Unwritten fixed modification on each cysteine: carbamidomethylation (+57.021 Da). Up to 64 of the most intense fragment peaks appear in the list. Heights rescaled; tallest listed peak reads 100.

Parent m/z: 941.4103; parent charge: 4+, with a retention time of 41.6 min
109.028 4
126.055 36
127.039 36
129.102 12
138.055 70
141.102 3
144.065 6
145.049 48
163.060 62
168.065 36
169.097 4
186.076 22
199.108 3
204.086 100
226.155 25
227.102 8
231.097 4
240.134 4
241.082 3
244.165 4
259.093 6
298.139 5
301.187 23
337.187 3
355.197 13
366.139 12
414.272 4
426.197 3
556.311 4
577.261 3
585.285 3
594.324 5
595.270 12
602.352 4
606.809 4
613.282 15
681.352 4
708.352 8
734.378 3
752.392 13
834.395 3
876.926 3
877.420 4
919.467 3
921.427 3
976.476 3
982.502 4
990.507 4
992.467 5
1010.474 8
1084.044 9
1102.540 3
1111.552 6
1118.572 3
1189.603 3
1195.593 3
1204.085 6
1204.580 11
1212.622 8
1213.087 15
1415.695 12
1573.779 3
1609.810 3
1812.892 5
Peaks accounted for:
y_2 244.165
y_3 301.187
y_4 414.272
y_6 602.352
y_12 1212.622
y_12++ 606.809
y_17 1609.810
y_20++ 982.502
b_2 259.093
b_5 613.282
b_10 1010.474
y_1-H2O 129.102
y_2-H2O 226.155
y_12-NH3 1195.593
b_2-H2O 241.082
b_5-H2O 595.270
b_5-H2O++ 298.139
b_8-H2O 834.395
b_9-H2O 921.427
b_10-H2O 992.467
a_2 231.097
a_5 585.285
HexNAc fragment oxonium 138.055
HexNAc fragment oxonium 144.065
HexNAc-2H2O oxonium 168.065
HexNAc-H2O oxonium 186.076
HexNAc oxonium 204.086
HexHexNAc oxonium 366.139
Y0++ 1111.552
Y1++ 1213.087
PA-CO internal 141.102
PA internal 169.097
EP-CO internal 199.108
EP internal 227.102
PAA internal 240.134
EPK-H2O internal 337.187
EPK internal 355.197
PEAQ internal 426.197
PKEPAA internal 594.324
Match: EEPKEPAASAPEAQAN[Glycan:HexNAc2Hex7]STLGPK
How sure: good
Modifications: an N-glycan of composition HexNAc2Hex7 on N16; Mass error: -0.7 ppm; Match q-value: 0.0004; Protein match: Protein disulfide-isomerase A2 (Pdia2, D3Z6P0); Residues whose order the peaks leave open: P3-E5, P6-A10, P11-N16, S17-T18, P21-K22

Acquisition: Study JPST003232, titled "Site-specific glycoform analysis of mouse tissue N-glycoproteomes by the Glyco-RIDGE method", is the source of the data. The sample derives from Mus musculus. The sample: material: pancreas. Cleaved with trypsin. Data were collected on LTQ Orbitrap Velos.